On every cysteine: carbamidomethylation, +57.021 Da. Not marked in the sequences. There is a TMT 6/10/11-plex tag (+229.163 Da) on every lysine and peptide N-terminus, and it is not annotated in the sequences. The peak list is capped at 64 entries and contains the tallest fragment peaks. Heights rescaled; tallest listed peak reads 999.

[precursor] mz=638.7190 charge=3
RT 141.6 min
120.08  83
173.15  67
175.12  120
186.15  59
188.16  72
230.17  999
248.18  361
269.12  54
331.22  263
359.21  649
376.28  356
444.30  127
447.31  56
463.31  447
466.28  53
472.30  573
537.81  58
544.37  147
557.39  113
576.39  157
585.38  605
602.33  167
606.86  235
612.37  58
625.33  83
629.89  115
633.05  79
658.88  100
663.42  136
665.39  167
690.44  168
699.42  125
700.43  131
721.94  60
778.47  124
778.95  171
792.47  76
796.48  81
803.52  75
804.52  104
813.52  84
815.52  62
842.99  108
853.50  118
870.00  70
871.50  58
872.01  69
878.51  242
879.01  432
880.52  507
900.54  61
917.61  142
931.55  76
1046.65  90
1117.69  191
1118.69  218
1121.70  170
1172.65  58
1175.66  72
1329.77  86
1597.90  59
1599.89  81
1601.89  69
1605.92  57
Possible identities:
* ELLPNGLRESISK: 99%
PTMs: only the fixed ones
Formula: C79[13C]8H150N20[15N]2O25
Calculated mass: 1913.1352 Da
Matched intensity: 50%
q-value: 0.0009
Protein: Importin-9 (IPO9, Q96P70)
Location: 111-123
Annotated peaks:
| m/z | ion |
|---|---|
| 376.28 | y1 +K |
| 463.31 | y2 +S |
| 576.39 | y3 +I |
| 663.42 | y4 +S |
| 792.47 | y5 +E |
| 1329.77 | y10 |
| 665.39 | y10 2+ |
| 721.94 | y11 2+ +L |
| 778.47 | y12 2+ +L |
| 359.21 | b1 +E |
| 472.30 | b2 +L |
| 585.38 | b3 +L |
| 796.48 | b5 +PN |
| 853.50 | b6 +G |
| 931.55 | y6-NH3 |
| 466.28 | y6-NH3 2+ |
| 331.22 | a1 |
| 444.30 | a2 |
| 557.39 | a3 |
| 633.05 | p-NH3 3+ |
| 269.12 | internal-PNG |
| 230.17 | intact tag |

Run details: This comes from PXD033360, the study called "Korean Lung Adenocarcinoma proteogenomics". Organism(s): Homo sapiens. Proteogenomic study of lung adenocarcinoma in never-smokers lacking EGFR and ALK alterations, integrating genome, transcriptome and TMT-based proteome and phosphoproteome of tumors and adjacent normal tissue. Tumors were classified into proliferation, immune, angiogenesis and metabolism subgroups with distinct outcomes. Each run is one high-pH fraction of a TMT 10-plex set mixing several patients' samples. The sample: material: lung tissue; clinical group: never-smoker lung adenocarcinoma without EGFR or ALK alteration; extract: tryptic peptides, high-pH reversed-phase fraction, global proteome; fraction: 11. For digestion, trypsin was used. Instrument used: Q Exactive. Fragmentation used: HCD.